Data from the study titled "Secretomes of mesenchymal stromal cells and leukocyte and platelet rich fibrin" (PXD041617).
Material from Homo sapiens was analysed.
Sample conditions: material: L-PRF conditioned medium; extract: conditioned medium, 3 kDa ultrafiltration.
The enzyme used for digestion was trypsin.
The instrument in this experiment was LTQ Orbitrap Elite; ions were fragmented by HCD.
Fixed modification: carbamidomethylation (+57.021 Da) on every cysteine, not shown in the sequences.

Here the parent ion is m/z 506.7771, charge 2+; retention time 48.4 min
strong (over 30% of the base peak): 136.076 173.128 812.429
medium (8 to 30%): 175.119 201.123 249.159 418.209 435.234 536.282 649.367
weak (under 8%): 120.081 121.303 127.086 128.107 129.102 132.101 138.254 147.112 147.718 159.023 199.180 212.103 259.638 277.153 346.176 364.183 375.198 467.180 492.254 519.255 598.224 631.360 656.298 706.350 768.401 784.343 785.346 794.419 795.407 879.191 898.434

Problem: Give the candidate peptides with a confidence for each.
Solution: {"TVYLTPYR": 0.99}

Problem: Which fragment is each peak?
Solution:
175.12 → y1 +R
435.23 → y3 +PY
536.28 → y4 +T
649.37 → y5 +L
812.43 → y6 +Y
201.12 → b2 +TV
364.18 → b3 +Y
418.21 → y3-17
519.26 → y4-17
259.64 → y4-18^2+
631.36 → y5-18
794.42 → y6-18
795.41 → y6-17
346.18 → b3-18
173.13 → a2
249.16 → int YL-28
277.15 → int YL
136.08 → immonium Y

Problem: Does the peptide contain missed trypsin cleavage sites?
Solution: No site was missed.